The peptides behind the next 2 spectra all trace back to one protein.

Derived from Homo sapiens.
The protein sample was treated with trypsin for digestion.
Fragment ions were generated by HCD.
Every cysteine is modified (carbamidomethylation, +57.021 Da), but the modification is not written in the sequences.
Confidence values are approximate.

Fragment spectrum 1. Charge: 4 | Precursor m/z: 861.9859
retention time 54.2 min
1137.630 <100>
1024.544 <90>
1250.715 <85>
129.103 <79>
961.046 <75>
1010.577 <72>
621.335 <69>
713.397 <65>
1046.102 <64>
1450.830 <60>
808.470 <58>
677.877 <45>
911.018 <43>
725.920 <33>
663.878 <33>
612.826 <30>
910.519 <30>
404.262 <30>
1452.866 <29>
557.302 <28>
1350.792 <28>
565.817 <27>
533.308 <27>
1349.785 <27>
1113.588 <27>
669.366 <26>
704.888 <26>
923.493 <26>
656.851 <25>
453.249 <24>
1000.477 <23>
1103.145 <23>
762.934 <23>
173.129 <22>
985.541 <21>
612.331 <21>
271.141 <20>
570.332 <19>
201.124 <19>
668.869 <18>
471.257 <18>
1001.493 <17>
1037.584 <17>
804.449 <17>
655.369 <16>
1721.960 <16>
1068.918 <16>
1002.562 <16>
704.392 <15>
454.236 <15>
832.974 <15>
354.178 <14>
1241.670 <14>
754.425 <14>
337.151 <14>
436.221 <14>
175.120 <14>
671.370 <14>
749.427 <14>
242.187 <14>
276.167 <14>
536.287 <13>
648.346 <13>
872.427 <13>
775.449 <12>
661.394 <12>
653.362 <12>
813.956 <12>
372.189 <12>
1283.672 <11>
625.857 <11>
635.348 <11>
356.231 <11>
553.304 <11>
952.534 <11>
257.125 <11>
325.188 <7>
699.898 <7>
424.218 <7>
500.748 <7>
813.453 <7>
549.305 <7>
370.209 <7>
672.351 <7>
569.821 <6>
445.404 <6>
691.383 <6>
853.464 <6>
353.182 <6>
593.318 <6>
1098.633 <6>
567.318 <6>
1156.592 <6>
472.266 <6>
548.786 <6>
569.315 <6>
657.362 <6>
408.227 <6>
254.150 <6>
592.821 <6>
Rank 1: LKNVDRSTAQQLAVTVGNVTVIITDFKEKTR (very strong, 98%)
Assigned peaks: y1 = 175.12, y2 = 276.17, y3 = 404.26, y4 = 533.31, y5 = 661.39, y6 = 808.47, y7 = 923.49, y8 = 1024.54, y9 = 1137.63, y9++ = 569.32, y10 = 1250.72, y10++ = 625.86, y11 = 1349.79, y12 = 1450.83, y12++ = 725.92, y13++ = 775.45, y16++ = 910.52, y17++ = 961.05, y18++ = 1010.58, y19++ = 1046.10, b2 = 242.19, b3 = 356.23, b5 = 570.33, b7 = 813.45, b9 = 985.54, b10++ = 557.30, b11 = 1241.67, b11++ = 621.34, b12++ = 677.88, b13++ = 713.40, b14++ = 762.93, y7-H2O++ = 453.25, y17-NH3++ = 952.53, y19-NH3++ = 1037.58, b5-NH3 = 553.30, b10-NH3++ = 548.79, b11-H2O++ = 612.33, b11-NH3++ = 612.83, b12-H2O++ = 668.87, b12-NH3++ = 669.37, b13-H2O++ = 704.39, b13-NH3++ = 704.89, b14-NH3++ = 754.43, b15-H2O++ = 804.45, int VT-CO = 173.13, int VT = 201.12, int QQ = 257.13, int VGN = 271.14, int QQL = 370.21, int TVGN = 372.19, y9++ isotope = 569.82, y16++ isotope = 911.02, y11 isotope = 1350.79

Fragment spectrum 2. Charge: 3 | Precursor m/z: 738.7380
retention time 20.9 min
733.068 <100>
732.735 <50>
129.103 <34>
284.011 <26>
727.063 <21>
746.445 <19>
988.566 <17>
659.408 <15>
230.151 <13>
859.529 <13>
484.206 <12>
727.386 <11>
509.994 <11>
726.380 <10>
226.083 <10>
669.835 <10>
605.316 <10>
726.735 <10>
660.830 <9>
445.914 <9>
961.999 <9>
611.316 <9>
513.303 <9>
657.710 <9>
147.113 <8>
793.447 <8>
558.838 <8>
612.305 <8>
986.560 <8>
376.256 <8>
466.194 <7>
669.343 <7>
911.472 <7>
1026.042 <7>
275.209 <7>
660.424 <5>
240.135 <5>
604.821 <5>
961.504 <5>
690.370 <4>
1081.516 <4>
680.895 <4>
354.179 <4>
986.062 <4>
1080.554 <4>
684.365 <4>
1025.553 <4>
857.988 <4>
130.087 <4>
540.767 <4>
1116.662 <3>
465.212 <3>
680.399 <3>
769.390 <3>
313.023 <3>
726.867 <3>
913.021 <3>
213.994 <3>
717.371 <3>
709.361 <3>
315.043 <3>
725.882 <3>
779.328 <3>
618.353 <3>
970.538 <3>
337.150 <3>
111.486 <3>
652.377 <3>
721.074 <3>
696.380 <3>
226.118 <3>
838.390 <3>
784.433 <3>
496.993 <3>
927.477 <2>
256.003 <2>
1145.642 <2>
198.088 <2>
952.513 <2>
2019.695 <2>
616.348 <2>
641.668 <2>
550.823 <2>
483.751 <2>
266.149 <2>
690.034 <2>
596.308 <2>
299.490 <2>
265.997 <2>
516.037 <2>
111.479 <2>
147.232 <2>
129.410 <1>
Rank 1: QDKEKPEKDKEISPSVTKK (very strong, 99%)
Assigned peaks: y1 = 147.11, y2 = 275.21, y3 = 376.26, y6 = 659.41, y7 = 746.45, y8 = 859.53, y9 = 988.57, y10 = 1116.66, y10++ = 558.84, y11++ = 616.35, y12++ = 680.40, y14++ = 793.45, y17++ = 986.06, y17+++ = 657.71, b6 = 726.38, y1-H2O = 129.10, y1-NH3 = 130.09, y14-H2O++ = 784.43, y16-H2O++ = 913.02, b2-H2O = 226.08, b3-H2O = 354.18, b4-NH3 = 484.21, b5-H2O = 611.32, b5-NH3 = 612.31, b6-NH3 = 709.36, b7-NH3 = 838.39, b8-NH3++ = 483.75, b9-NH3 = 1081.52, b9-H2O++ = 540.77, b10-H2O++ = 604.82, b10-NH3++ = 605.32, b11-H2O++ = 669.34, b11-NH3++ = 669.84, b12-H2O++ = 725.88, b13-H2O++ = 769.39, b16-NH3++ = 911.47, b17-H2O++ = 961.50, b17-NH3++ = 962.00, b18-H2O++ = 1025.55, b18-NH3++ = 1026.04, parent-H2O+++ = 732.74, parent-NH3+++ = 733.07, int TK = 230.15, int PSVTK = 513.30, y12++ isotope = 680.90, y17++ isotope = 986.56

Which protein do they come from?
RING1 and YY1-binding protein (RYBP, Q8N488).

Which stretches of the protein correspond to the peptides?
QDKEKPEKDKEISPSVTKK (87-105), LKNVDRSTAQQLAVTVGNVTVIITDFKEKTR (148-178).

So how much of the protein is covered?
Covered residues: 50/228 (22%).